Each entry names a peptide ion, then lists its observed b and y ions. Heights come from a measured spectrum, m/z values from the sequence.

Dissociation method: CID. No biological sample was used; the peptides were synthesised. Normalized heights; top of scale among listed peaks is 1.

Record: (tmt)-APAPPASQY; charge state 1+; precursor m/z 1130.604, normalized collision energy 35
[398.260,0.010] = b2
[469.297,0.120] = b3
[565.262,0.040] = y5
[566.350,0.020] = b4
[662.314,1.000] = y6
[663.403,0.040] = b5
[733.352,0.010] = y7
[734.440,0.070] = b6
[821.472,0.090] = b7
[830.404,0.330] = y8
[949.530,0.160] = b8

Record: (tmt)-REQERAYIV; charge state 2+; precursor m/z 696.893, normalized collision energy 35
[231.170,0.020] = y2
[386.271,0.150] = b1
[394.234,0.010] = y3
[439.740,0.010] = y7^2
[465.271,0.280] = y4
[500.280,0.090] = b6^2
[504.261,0.020] = y8^2
[515.314,0.120] = b2
[581.812,0.660] = b7^2
[621.372,0.360] = y5
[638.354,1.000] = b8^2
[643.372,0.110] = b3
[750.414,0.050] = y6
[772.415,0.270] = b4
[878.473,0.160] = y7
[1007.516,0.200] = y8

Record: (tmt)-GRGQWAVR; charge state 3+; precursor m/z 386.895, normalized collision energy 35
[173.116,0.011] = y3^2
[175.119,0.364] = y1
[222.150,0.091] = b2^2
[250.661,0.023] = b3^2
[266.156,0.023] = y4^2
[274.187,0.125] = y2
[287.192,0.045] = b1
[314.690,0.045] = b4^2
[330.185,0.023] = y5^2
[345.224,0.398] = y3
[358.696,0.057] = y6^2
[407.730,0.114] = b5^2
[443.293,1.000] = b2
[492.782,0.875] = b7^2
[500.314,0.193] = b3
[531.304,0.273] = y4
[659.362,0.023] = y5
[716.384,0.045] = y6
[885.489,0.057] = b6

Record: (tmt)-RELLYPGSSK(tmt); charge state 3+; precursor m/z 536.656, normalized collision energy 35
[258.161,0.070] = b2^2
[314.703,0.040] = b3^2
[352.711,0.630] = y5^2
[371.245,0.170] = b4^2
[376.276,0.130] = y1
[386.271,0.010] = b1
[434.242,0.170] = y6^2
[452.776,1.000] = b5^2
[463.308,0.190] = y2
[501.303,0.290] = b6^2
[529.813,0.090] = b7^2
[547.326,0.020] = y8^2
[550.340,0.260] = y3
[573.329,0.130] = b8^2
[607.361,0.470] = y4
[611.848,0.050] = y9^2
[616.845,0.060] = b9^2
[628.398,0.020] = b3
[704.414,0.760] = y5
[741.482,0.180] = b4
[867.477,0.040] = y6
[904.545,0.390] = b5
[1093.646,0.020] = y8

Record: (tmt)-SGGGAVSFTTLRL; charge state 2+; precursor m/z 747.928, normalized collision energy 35
[317.202,0.111] = b1
[374.224,0.056] = b2
[431.245,0.056] = b3
[488.267,0.222] = b4
[559.304,0.444] = b5
[603.382,0.056] = y5
[658.372,0.611] = b6
[682.380,1.000] = b12^2
[837.483,0.278] = y7
[892.473,0.222] = b8
[936.551,0.167] = y8
[993.520,0.167] = b9
[1007.588,0.056] = y9
[1064.610,0.111] = y10
[1094.568,0.167] = b10
[1121.631,0.111] = y11
[1178.653,0.278] = y12
[1207.652,0.056] = b11

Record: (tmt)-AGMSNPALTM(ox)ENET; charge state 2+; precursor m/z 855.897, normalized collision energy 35
[249.108,0.012] = y2
[301.207,0.024] = b1
[358.229,0.012] = b2
[363.151,0.024] = y3
[489.269,0.060] = b3
[492.194,0.071] = y4
[576.301,0.083] = b4
[639.229,0.179] = y5
[690.344,0.715] = b5
[740.277,0.619] = y6
[787.397,0.167] = b6
[858.434,0.036] = b7
[924.398,0.012] = y8
[971.518,1.000] = b8
[1021.451,0.464] = y9
[1072.566,0.310] = b9
[1135.494,0.036] = y10
[1219.601,0.107] = b10
[1222.526,0.036] = y11
[1348.644,0.071] = b11
[1410.588,0.012] = y13
[1462.687,0.060] = b12

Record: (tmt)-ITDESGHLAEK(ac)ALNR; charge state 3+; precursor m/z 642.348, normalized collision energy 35
[289.162,0.060] = y2
[343.254,0.020] = b1
[386.719,0.010] = y6^2
[402.246,0.080] = y3
[444.302,0.020] = b2
[473.283,0.170] = y4
[478.780,0.020] = y8^2
[485.246,1.000] = b7^2
[541.788,0.390] = b8^2
[547.309,0.140] = y9^2
[559.329,0.340] = b3
[575.820,0.040] = y10^2
[577.306,0.390] = b9^2
[619.336,0.140] = y11^2
[683.857,0.180] = y12^2
[688.371,0.190] = b4
[726.880,0.260] = b11^2
[741.371,0.010] = y13^2
[762.399,0.260] = b12^2
[772.431,0.370] = y6
[775.404,0.080] = b5
[791.895,0.050] = y14^2
[818.941,0.110] = b13^2
[832.425,0.440] = b6
[843.468,0.880] = y7
[875.962,0.100] = b14^2
[956.552,0.360] = y8
[969.484,0.070] = b7
[1082.568,0.010] = b8

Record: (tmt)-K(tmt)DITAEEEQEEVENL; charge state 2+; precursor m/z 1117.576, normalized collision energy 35
[587.428,0.040] = b1
[623.358,0.030] = b7^2
[687.879,0.080] = b8^2
[702.455,0.190] = b2
[751.909,0.170] = b9^2
[815.539,0.070] = b3
[816.430,0.320] = b10^2
[880.951,1.000] = b11^2
[916.587,0.110] = b4
[930.486,0.630] = b12^2
[987.624,0.110] = b5
[989.442,0.010] = y8
[995.007,0.730] = b13^2
[1052.028,0.980] = b14^2
[1245.709,0.100] = b7
[1374.752,0.100] = b8
[1502.810,0.050] = b9
[1532.696,0.010] = y13
[1631.853,0.030] = b10
[1760.895,0.030] = b11
[1859.964,0.020] = b12

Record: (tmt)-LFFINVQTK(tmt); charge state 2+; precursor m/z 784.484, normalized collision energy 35
[343.254,0.490] = b1
[376.276,0.270] = y1
[477.323,0.380] = y2
[490.323,0.650] = b2
[605.382,0.540] = y3
[637.391,0.870] = b3
[704.450,0.350] = y4
[750.475,0.500] = b4
[818.493,1.000] = y5
[864.518,0.570] = b5
[931.577,0.670] = y6
[963.586,0.450] = b6
[1078.646,0.630] = y7
[1091.645,0.280] = b7
[1192.693,0.130] = b8
[1225.714,0.770] = y8

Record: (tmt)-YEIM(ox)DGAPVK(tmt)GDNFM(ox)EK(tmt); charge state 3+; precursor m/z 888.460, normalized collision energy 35
[376.276,0.250] = y1
[522.276,0.500] = b2
[635.360,0.250] = b3
[789.934,0.250] = b10^2
[819.950,0.750] = y10^2
[855.468,0.250] = y11^2
[875.958,0.500] = b12^2
[897.423,1.000] = b5
[913.465,0.750] = y5
[1025.481,0.500] = b7
[1071.552,0.250] = y15^2
[1085.513,0.250] = y7
[1221.602,0.500] = b9

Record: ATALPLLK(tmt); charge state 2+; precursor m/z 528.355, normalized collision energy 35
[244.129,0.020] = b3
[376.276,0.930] = y1
[442.313,0.020] = y6^2
[454.266,0.420] = b5
[489.360,1.000] = y2
[492.836,0.030] = y7^2
[567.350,0.200] = b6
[602.444,0.450] = y3
[680.434,0.540] = b7
[812.581,0.030] = y5